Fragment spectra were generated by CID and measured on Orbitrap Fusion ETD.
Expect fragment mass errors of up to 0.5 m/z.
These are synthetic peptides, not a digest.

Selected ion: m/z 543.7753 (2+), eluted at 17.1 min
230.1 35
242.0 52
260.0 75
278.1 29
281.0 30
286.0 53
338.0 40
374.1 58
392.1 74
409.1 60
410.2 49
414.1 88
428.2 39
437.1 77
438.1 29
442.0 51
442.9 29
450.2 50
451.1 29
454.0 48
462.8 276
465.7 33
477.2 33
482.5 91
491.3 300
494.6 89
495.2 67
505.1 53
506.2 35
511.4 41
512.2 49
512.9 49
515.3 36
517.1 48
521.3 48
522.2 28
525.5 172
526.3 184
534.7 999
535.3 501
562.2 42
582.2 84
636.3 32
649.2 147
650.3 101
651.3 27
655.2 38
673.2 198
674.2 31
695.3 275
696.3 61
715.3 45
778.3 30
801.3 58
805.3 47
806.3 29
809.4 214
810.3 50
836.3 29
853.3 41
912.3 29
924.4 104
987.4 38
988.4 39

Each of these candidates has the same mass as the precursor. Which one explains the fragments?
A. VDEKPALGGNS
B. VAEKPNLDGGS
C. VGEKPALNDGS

Option C. Matched b and y ions by option: 5 for A, 8 for B and 17 for C.

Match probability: 0.99
Peak labels: [(534.7, "p-H2O++"), (491.3, "b(10)++"), (462.8, "b(9)++"), (695.3, "b(7)"), (809.4, "b(8)"), (673.2, "y(7)"), (924.4, "b(9)"), (494.6, "y(10)++"), (414.1, "b(4)"), (582.2, "b(6)"), (260.0, "y(3)-H2O"), (392.1, "y(4)"), (696.3, "b(7) M+1"), (801.3, "y(8)"), (374.1, "y(4)-H2O"), (286.0, "b(3)"), (505.1, "y(5)"), (810.3, "b(8) M+1"), (511.4, "b(5)"), (655.2, "y(7)-H2O"), (987.4, "y(10)"), (674.2, "y(7) M+1"), (278.1, "y(3)"), (912.3, "y(9)-H2O")]